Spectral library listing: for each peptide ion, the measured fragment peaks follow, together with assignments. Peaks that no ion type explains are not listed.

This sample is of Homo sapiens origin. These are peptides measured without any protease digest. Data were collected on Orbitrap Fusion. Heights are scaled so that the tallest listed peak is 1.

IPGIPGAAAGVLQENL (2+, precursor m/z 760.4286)
101.0704 | 0.03 "Imm-Q";
132.1017 | 0.05 "y1";
155.0807 | 0.04 "int. PG";
229.1178 | 0.07 "y2-NH3";
242.1498 | 0.19 "int. LQ";
246.1445 | 0.04 "y2";
258.1078 | 0.05 "int. QE";
268.1655 | 0.24 "b3";
297.1555 | 0.06 "int. PGAA";
353.2531 | 0.08 "a4";
381.2491 | 0.07 "b4";
486.2180 | 0.08 "y4-NH3";
677.3994 | 0.06 "b8";
805.4570 | 0.33 "b10";
904.5223 | 1.00 "b11"
Confidence in the match: secure

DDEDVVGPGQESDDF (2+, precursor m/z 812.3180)
120.0801 | 0.06 "Imm-F";
166.0858 | 0.03 "y1";
231.0605 | 0.20 "b2";
245.0757 | 0.15 "int. DE";
281.1132 | 0.06 "y2";
283.1392 | 0.13 "int. PGQ";
340.1609 | 0.09 "int. GPGQ";
360.1024 | 0.25 "b3";
457.1212 | 0.06 "b4-H2O";
475.1290 | 0.65 "b4";
546.2042 | 0.16 "a5";
574.1995 | 0.32 "b5";
894.3468 | 0.52 "y8";
951.3683 | 1.00 "y9";
1050.4377 | 0.13 "y10"
Confidence in the match: secure

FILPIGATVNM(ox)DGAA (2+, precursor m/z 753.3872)
120.0804 | 0.11 "Imm-F";
161.0920 | 0.04 "y2";
183.1490 | 0.14 "int. LP-CO";
211.1436 | 0.10 "int. LP";
233.1645 | 0.69 "a2";
244.0922 | 0.05 "int. DGA";
261.1593 | 1.00 "b2";
262.0852 | 0.14 "int. NM(ox)";
263.0694 | 0.07 "int. M(ox)D";
268.1656 | 0.07 "int. PIG";
320.0907 | 0.07 "int. M(ox)DG";
324.2275 | 0.04 "int. ILP";
339.2024 | 0.17 "int. PIGA";
374.2432 | 0.18 "b3";
377.1128 | 0.11 "int. NM(ox)D";
434.1338 | 0.12 "int. NM(ox)DG";
440.2504 | 0.07 "int. PIGAT";
471.2961 | 0.08 "b4";
480.1759 | 0.04 "y5";
539.3186 | 0.10 "int. PIGATV";
584.3835 | 0.04 "b5";
594.2169 | 0.17 "y6";
684.4433 | 0.10 "a7";
712.4351 | 0.16 "b7";
813.4879 | 0.08 "b8";
922.3967 | 0.04 "y10";
1068.5259 | 0.13 "y12-CH4SO";
1114.5237 | 0.04 "y12-H2O";
1132.5298 | 0.19 "y12"
Confidence in the match: secure